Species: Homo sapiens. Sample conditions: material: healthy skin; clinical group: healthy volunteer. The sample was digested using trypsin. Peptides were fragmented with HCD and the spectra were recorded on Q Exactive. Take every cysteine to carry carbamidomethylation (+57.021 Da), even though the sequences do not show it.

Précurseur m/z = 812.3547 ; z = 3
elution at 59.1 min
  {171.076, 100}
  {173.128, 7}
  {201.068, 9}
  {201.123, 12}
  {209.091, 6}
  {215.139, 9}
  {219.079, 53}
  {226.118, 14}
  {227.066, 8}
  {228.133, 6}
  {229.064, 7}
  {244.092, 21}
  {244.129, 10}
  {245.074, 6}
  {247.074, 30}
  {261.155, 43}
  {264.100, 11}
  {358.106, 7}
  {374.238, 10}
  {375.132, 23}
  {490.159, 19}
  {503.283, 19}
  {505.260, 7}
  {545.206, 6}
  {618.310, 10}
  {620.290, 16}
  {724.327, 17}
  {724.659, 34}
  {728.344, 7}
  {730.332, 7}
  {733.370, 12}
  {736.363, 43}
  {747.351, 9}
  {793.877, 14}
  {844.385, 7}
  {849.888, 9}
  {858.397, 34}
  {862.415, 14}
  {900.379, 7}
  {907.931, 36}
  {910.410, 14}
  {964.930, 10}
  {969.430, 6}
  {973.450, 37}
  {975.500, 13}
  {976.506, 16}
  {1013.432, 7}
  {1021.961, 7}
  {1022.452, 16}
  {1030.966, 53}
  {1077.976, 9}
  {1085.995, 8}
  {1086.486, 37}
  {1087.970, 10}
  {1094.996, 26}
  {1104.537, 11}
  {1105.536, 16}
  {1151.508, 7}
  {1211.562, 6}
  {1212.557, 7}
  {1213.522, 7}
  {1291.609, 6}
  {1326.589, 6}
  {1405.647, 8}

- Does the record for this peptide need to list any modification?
  Yes, this peptide carries deamidation on N1.

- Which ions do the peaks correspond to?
  1030.966 -> y_16++; 219.079 -> a_2+; 736.363 -> y_11++; 261.155 -> y_2+; 1086.486 -> y_17-NH3++; 973.450 -> y_15++; 907.931 -> y_14++; 858.397 -> y_13++; 247.074 -> b_2+; 1094.996 -> y_17++; 375.132 -> b_3+; 244.092 -> int. QD; 490.159 -> b_4+; 503.283 -> y_4+; 1022.452 -> y_16-NH3++; 910.410 -> y_7+; 793.877 -> y_12++; 964.930 -> y_15-NH3++; 618.310 -> y_5+; 244.129 -> y_2-NH3+; 374.238 -> y_3+; 849.888 -> y_13-NH3++; 747.351 -> y_6+; 1085.995 -> y_17-H2O++; 730.332 -> y_6-NH3+; 358.106 -> b_3-NH3+; 900.379 -> b_14-H2O++; 229.064 -> b_2-H2O+; 1151.508 -> y_18-H2O++; 1021.961 -> y_16-H2O++; 228.133 -> int. IN

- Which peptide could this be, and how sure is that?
  N[Deamidated]MQDMVEDYRNKYEDEINK
ID confidence: very strong